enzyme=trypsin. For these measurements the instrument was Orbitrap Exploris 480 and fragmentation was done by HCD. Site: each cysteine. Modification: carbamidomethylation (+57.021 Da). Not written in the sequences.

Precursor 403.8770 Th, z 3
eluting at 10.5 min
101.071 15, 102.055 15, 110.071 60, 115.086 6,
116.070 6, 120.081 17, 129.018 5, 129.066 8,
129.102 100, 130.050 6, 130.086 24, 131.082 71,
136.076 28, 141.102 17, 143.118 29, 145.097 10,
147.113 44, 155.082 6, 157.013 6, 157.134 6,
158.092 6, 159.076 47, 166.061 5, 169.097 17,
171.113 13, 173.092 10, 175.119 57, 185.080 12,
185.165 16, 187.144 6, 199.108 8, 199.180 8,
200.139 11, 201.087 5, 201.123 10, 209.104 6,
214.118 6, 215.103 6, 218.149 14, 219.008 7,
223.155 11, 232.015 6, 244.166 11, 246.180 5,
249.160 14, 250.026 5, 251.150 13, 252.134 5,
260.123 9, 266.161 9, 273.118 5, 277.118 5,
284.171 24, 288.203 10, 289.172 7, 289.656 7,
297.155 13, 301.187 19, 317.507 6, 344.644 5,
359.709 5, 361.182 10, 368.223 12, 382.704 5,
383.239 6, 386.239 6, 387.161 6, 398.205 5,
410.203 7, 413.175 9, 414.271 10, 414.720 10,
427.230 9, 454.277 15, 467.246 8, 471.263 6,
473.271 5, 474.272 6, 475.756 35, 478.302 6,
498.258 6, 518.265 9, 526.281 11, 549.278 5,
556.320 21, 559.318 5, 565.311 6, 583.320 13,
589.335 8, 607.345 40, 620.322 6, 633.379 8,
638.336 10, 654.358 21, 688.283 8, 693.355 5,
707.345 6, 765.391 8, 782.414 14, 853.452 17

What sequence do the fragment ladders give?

Converting the precursor at m/z 403.8770 (3+) to neutral mass gives 1208.609 Da.

y series, read from the C-terminus, beginning at water plus a proton (19.018):
y1 147.113: +128.095 = K
y2 284.171: +137.058 = H
y3 383.239: +99.068 = V
y4 454.277: +71.038 = A
y5 583.320: +129.043 = a gap consistent with E
y6 654.358: +71.038 = A
y7 782.414: +128.056 = Q
y8 853.452: +71.038 = A
Step from the final y ion to the whole peptide (MH+): 356.16 = an unread stretch

b fragments, read from the N-terminus, starting with one proton (1.007):
b2 159.076: +158.069 = a mass that would fit A + S, or G + T
b3 260.123: +101.047 = T

The complement of y 853.452 lies 97.05 from b 260.123: P

What the steps support is <158.069>TPAQA<129.043>AVHK; they leave the rest open.

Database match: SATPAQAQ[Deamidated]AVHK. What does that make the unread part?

SA accounts for the 158.069 gap (calc. 158.069).
Q[Deamidated] accounts for the 129.043 gap (calc. 129.043).
Whole peptide: calculated 1208.615 Da, measured 1208.609.

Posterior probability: 0.99
Labelled peaks: 101.071: Imm-Q; 110.071: Imm-H; 129.102: y1-H2O; 130.086: y1-NH3; 131.082: a2; 147.113: y1; 159.076: b2; 260.123: b3; 266.161: y2-H2O; 284.171: y2; 297.155: int PAQ; 317.507: y9+++; 383.239: y3; 398.205: precursor-NH3+++; 410.203: b5-H2O; 427.230: y8++; 454.277: y4; 467.246: y9-NH3++; 475.756: y9++; 526.281: y10++; 583.320: y5; 654.358: y6; 765.391: y7-NH3; 782.414: y7; 853.452: y8